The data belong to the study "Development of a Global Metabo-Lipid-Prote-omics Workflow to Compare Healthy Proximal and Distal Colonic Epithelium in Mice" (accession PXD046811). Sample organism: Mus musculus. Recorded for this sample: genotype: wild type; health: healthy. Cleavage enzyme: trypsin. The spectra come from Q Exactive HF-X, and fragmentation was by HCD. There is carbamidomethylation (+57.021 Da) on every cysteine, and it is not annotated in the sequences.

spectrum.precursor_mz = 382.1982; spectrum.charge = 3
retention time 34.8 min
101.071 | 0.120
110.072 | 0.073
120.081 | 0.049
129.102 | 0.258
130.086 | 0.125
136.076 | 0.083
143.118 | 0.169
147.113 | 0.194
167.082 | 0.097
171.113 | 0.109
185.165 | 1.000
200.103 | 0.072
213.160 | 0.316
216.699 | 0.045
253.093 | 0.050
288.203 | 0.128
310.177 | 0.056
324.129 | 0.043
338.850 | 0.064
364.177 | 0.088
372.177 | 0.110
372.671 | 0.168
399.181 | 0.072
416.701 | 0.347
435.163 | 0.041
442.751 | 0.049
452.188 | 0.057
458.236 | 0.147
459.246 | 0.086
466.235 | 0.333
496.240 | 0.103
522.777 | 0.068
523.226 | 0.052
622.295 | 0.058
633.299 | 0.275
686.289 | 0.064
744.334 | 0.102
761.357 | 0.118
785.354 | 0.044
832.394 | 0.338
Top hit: EMANLKPEGR
P(correct): 0.60
Neutral mass: 1143.573 Da
What each peak is: y8++ 442.751, y4 458.236
Another precursor seems to contribute: VLVAQHDAYK, charge 3, m/z 381.88; its peaks: y1 147.113, b2 213.160, y2 310.177, y4 496.240, y5 633.299, y6 761.357, y7 832.394